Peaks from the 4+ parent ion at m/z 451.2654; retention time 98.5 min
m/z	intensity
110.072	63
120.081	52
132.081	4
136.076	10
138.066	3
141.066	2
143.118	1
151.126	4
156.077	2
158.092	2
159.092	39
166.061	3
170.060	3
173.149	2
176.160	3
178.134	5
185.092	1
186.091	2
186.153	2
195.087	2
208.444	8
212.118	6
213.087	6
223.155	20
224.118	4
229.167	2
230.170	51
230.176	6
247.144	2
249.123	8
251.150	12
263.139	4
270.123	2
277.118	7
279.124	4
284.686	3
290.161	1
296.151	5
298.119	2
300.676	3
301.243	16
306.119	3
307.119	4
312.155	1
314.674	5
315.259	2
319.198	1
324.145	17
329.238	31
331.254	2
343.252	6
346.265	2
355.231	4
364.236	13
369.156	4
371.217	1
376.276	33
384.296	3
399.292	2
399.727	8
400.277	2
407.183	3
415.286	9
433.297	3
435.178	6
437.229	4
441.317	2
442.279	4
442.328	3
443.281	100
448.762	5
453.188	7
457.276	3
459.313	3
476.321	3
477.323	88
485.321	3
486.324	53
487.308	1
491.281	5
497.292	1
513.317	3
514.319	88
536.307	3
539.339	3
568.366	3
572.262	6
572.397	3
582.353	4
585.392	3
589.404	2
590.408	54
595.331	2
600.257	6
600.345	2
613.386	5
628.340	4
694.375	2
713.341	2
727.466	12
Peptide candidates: {"[TMT6plex]-VNAVFEWHITK[TMT6plex]": "near certain"}
Modifications: a TMT 6/10/11-plex tag on the N-terminus and a TMT 6/10/11-plex tag on K11; Molecular formula: C80[13C]8H134N18[15N]2O20; Matched intensity: 80%; Backbone bonds with an ion: 9 of 10; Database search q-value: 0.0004; Protein's organism: Homo sapiens; Order not fixed by the main ion series: F5-E6
Assigned peaks:
| m/z | ion |
|---|---|
| 376.276 | y1 +K[TMT6plex] |
| 477.323 | y2 +T |
| 590.408 | y3 +I |
| 727.466 | y4 +H |
| 364.236 | y4^2 |
| 457.276 | y5^2 +W |
| 595.331 | y7^2 +FE |
| 329.238 | b1 +[TMT6plex]-V |
| 443.281 | b2 +N |
| 514.319 | b3 +A |
| 613.386 | b4 +V |
| 459.313 | y2-H2O |
| 572.397 | y3-H2O |
| 355.231 | y4-H2O^2 |
| 448.762 | y5-NH3^2 |
| 497.292 | b3-NH3 |
| 301.243 | a1 |
| 415.286 | a2 |
| 486.324 | a3 |
| 585.392 | a4 |
| 223.155 | internal-HI-CO |
| 247.144 | internal-VF |
| 249.123 | internal-FE-CO |
| 251.150 | internal-HI |
| 277.118 | internal-FE |
| 296.151 | internal-WH-CO |
| 324.145 | internal-WH |
| 435.178 | internal-EWH-H2O |
| 437.229 | internal-WHI |
| 453.188 | internal-EWH |
| 600.257 | internal-FEWH |
| 110.072 | imm. H |
| 120.081 | imm. F |
| 159.092 | imm. W |
| 230.170 | cleaved tag |

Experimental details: Source species: Homo sapiens. Conditions of this sample: run type: fraction series; material: cells; fraction: 7. Proteins were digested with trypsin. Fragmentation by HCD; spectra measured on Q Exactive HF.